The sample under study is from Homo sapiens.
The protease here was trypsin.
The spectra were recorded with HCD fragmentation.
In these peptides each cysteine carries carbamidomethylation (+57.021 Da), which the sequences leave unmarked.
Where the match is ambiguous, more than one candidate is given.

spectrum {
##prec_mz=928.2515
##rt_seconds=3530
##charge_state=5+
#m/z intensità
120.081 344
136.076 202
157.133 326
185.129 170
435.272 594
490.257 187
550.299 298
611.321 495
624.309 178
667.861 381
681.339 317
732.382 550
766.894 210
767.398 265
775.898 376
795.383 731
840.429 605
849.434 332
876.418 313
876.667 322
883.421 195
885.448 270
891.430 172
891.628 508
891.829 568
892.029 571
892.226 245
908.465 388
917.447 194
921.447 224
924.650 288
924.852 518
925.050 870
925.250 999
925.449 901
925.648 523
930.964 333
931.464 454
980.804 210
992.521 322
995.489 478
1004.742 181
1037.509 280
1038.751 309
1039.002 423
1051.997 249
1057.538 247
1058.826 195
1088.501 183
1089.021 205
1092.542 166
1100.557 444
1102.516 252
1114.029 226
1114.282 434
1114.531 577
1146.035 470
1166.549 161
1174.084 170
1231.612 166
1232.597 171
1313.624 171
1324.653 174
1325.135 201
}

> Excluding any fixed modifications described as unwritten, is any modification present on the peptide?
No reportable modification.

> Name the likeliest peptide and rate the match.
1. ALSSQHQARIEIESFYEGEDFSETLTRAKFEELNMDLFR [high, 99%]

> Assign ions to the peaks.
120.081 imm F
136.076 imm Y
157.133 a(2)
185.129 b(2)
435.272 y(3)
490.257 b(9)++
550.299 y(4)
611.321 b(11)++
624.309 b(6)
667.861 b(12)++
681.339 y(5)
732.382 b(13)++
766.894 b(14)-H2O++
767.398 b(14)-H2O++ M+1
775.898 b(14)++
795.383 y(6)
840.429 b(15)-H2O++
849.434 b(15)++
883.421 y(22)+++
885.448 y(14)++
891.430 y(7)-NH3
908.465 y(7)
924.650 parent-H2O^5
924.852 parent-NH3^5
925.050 parent-NH3^5 M+1
925.250 parent-NH3^5 M+2
925.449 parent-NH3^5 M+3
930.964 b(16)++
931.464 b(16)++ M+1
980.804 y(24)+++
992.521 y(16)++
995.489 b(17)++
1037.509 y(8)
1058.826 y(26)+++
1100.557 y(18)++
1146.035 b(20)++
1166.549 y(9)
1174.084 y(19)++
1231.612 y(20)++
1313.624 y(10)
1324.653 y(22)++

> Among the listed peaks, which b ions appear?
b2, b6, b9, b11, b12, b13, b14, b15, b16, b17 and b20.

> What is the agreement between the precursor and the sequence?
The calculated value is m/z 928.2509, and the resulting error is +0.7 ppm.

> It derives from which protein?
Endoplasmic reticulum chaperone BiP (HSPA5, P11021), residues 298 to 336.